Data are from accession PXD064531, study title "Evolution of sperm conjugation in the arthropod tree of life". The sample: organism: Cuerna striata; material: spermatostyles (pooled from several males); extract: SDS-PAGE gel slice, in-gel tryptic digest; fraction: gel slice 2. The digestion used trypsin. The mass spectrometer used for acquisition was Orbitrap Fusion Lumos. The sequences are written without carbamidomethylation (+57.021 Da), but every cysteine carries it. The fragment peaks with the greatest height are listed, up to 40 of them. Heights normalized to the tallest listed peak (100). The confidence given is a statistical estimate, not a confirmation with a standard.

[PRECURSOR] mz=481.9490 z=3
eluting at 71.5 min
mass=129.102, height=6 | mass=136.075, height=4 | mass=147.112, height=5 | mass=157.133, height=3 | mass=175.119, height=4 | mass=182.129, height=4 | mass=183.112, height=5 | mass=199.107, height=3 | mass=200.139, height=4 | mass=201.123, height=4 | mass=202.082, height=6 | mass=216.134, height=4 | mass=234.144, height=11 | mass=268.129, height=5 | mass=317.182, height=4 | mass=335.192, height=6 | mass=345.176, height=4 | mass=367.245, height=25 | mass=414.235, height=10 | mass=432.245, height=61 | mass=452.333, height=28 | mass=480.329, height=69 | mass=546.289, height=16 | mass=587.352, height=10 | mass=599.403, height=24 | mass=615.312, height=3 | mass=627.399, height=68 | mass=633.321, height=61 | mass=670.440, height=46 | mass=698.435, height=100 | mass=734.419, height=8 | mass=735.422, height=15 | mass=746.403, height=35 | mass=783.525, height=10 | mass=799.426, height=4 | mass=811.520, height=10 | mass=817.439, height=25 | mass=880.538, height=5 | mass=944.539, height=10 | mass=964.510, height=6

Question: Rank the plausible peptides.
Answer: RPIIFALSNPTSK - near certain

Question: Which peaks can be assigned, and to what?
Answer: 129.102 (y_1-H2O+) | 147.112 (y_1+) | 175.119 (b_3-H2O++) | 183.112 (int. LS-H2O) | 199.107 (int. PT) | 201.123 (int. LS) | 202.082 (int. SN) | 216.134 (y_2-H2O+) | 234.144 (y_2+) | 317.182 (y_3-H2O+) | 335.192 (y_3+) | 367.245 (b_3+) | 414.235 (y_4-H2O+) | 432.245 (y_4+) | 452.333 (a_4+) | 480.329 (b_4+) | 546.289 (y_5+) | 599.403 (a_5+) | 615.312 (y_6-H2O+) | 627.399 (b_5+) | 633.321 (y_6+) | 670.440 (a_6+) | 698.435 (b_6+) | 746.403 (y_7+) | 783.525 (a_7+) | 799.426 (y_8-H2O+) | 811.520 (b_7+) | 817.439 (y_8+) | 880.538 (b_8-H2O+) | 964.510 (y_9+)

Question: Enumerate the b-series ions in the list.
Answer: b3, b4, b5, b6 and b7.

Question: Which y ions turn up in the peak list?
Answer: y1, y2, y3, y4, y5, y6, y7, y8 and y9.